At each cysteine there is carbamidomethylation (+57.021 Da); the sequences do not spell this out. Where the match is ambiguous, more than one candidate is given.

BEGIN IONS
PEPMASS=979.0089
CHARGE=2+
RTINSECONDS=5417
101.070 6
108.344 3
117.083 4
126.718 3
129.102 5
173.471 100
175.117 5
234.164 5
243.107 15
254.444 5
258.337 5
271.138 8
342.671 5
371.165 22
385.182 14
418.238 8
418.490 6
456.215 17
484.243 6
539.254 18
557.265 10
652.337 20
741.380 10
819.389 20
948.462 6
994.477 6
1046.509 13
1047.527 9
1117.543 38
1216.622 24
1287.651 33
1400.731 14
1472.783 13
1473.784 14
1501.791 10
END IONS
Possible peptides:
1) (carb)-VQNATLAVANITNADAATR, 90%
Chemical formula: C80H137N27O30; Monoisotopic mass: 1956.0025 Da; Precursor error: +0.4 ppm; Matched intensity: 57%; Cleavages seen: 11 of 18; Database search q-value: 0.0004; Source protein: Erythrocyte band 7 integral membrane-like isoform X2 (ROHU_016234, A0A498NKN9); Observed mass: 1956.003 Da; Order not shown by the fragments: V1-Q2, N10-I11, T12-D15, A16-T18
Fragment annotation: 175.117 [y_1 +R], 418.238 [y_4 +AAT], 819.389 [y_8], 1046.509 [y_10 +NI], 1117.543 [y_11 +A], 1216.622 [y_12 +V], 1287.651 [y_13 +A], 1400.731 [y_14 +L], 1501.791 [y_15 +T], 271.138 [b_2 +(carb)-VQ], 385.182 [b_3 +N], 456.215 [b_4 +A], 557.265 [b_5 +T], 741.380 [b_7 +LA], 539.254 [b_5-H2O], 652.337 [b_6-H2O], 243.107 [int QN], 101.070 [Imm-Q]

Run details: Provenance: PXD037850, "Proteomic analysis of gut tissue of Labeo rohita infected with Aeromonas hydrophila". The origin of the sample is Labeo rohita. Recorded for this sample: material: intestine tissue; treatment: vehicle (PBS injection); time: 48 hours post infection. Protease: trypsin. Fragmentation by HCD; spectra measured on Orbitrap Fusion.